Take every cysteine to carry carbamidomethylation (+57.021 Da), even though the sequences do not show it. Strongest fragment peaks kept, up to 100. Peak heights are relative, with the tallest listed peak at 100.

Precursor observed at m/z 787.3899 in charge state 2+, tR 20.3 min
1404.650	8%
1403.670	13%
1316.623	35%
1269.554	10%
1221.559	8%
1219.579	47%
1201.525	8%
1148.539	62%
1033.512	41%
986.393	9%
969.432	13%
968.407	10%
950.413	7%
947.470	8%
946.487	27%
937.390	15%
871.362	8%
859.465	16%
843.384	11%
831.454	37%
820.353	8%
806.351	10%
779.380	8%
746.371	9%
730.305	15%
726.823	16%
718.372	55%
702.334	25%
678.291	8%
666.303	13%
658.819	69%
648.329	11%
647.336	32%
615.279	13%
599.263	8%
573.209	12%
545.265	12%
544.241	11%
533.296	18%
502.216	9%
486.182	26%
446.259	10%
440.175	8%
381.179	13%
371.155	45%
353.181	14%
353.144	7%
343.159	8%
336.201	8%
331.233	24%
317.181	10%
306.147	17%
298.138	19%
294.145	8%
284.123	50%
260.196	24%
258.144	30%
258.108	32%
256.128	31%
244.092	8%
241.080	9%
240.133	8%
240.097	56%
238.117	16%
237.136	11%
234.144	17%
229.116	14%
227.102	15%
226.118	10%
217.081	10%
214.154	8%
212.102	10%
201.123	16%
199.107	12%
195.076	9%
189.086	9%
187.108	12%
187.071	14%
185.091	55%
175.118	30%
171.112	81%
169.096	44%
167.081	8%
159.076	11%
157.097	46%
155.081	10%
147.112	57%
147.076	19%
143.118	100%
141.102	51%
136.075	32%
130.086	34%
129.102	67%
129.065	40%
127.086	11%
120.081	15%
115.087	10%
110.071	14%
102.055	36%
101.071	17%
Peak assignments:
147.112,y_1
260.196,y_2
331.233,y_3
446.259,y_4
533.296,y_5
647.336,y_6
718.372,y_7
831.454,y_8
946.487,y_9
1033.512,y_10
1148.539,y_11
1219.579,y_12
1316.623,y_13
658.819,y_13^2
1403.670,y_14
702.334,y_14^2
171.112,b_2
258.144,b_3
129.102,y_1-H2O
130.086,y_1-NH3
240.133,b_3-H2O
143.118,a_2
238.117,internal SPA-H2O
256.128,internal SPA
284.123,internal PAN(+0.98)
371.155,internal SPAN(+0.98)
486.182,internal PAN(+0.98)SD
599.263,internal PAN(+0.98)SDL
Match: AVSPAN(+0.98)SDLANSDALK, 0.99
Modifications: deamidation on N6 | Molecular formula: C65H108N18O27 | Calculated mass: 1572.7631 Da | Matched intensity: 49% | Bonds covered: 14 of 15 | From protein: Dynamin-1 (DNM1, Q05193) | Location: 173-188 | Taxon: Homo sapiens | Measured neutral mass: 1572.765 Da

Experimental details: organism=Homo sapiens. Experimental condition: run type: fraction series; material: post-mortem brain tissue; clinical group: dementia; fraction: ERLIC fraction 12. Fragment ions were generated by HCD.